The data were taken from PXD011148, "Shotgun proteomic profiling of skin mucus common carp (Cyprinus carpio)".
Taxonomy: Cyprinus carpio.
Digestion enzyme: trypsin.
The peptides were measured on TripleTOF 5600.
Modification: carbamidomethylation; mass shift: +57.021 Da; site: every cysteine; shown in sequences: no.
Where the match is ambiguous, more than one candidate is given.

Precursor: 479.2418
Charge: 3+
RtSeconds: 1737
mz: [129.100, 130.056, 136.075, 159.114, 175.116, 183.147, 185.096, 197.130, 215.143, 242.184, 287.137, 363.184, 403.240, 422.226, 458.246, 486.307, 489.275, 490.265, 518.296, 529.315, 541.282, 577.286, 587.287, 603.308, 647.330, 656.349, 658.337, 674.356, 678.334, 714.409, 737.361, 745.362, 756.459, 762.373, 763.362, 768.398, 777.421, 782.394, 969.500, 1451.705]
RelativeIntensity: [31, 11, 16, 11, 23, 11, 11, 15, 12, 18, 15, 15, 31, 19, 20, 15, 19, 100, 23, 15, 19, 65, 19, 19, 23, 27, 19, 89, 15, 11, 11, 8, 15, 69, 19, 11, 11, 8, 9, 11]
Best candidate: KLEFEDPSSVER
Reliability: high
PTMs: none
Precursor mass error: +3.1 ppm
Explained intensity: 50%
Protein match: Myxovirus (influenza virus) resistance D (LOC109095153, A0A8C1LF56)
Protein positions: 170-181
Organism: Cyprinus carpio
Peak labels: 175.116 y1, 242.184 b2, 287.137 y2-NH3, 490.265 y4, 518.296 b4, 577.286 y5, 647.330 b5, 656.349 y6-H2O, 674.356 y6, 762.373 b6